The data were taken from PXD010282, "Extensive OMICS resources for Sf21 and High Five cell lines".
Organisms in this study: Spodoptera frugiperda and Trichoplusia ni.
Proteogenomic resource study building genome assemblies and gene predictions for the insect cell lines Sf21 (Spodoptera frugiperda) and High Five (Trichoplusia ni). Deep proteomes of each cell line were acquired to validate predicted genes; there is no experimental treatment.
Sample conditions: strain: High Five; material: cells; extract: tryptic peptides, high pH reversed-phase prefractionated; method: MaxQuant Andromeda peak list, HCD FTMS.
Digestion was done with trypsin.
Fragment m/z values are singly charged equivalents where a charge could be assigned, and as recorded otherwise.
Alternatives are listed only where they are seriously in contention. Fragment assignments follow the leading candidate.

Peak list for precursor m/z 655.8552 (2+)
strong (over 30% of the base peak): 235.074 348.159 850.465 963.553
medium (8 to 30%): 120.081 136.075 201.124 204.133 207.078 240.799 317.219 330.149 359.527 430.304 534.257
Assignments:
ion	m/z
y2+ +GK	204.133
y3+ +L	317.219
y4+ +L	430.304
y7+ +EQY	850.465
y8+ +L	963.553
b2+ +M(ox)S	235.074
b3+ +I	348.159
b3-H2O+	330.149
a2+	207.078
int SI	201.124
int LEQY	534.257
imm Y	136.075
Proposed sequence: M(ox)SILEQYLLGK
How sure: 99%
Close rivals: n/a
Mods: oxidation on M1; Molecular formula: C59H99N13O18S; Explained intensity: 90%; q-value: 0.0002; Residues the ladder does not order: M1-S2, E5-Y7, G10-K11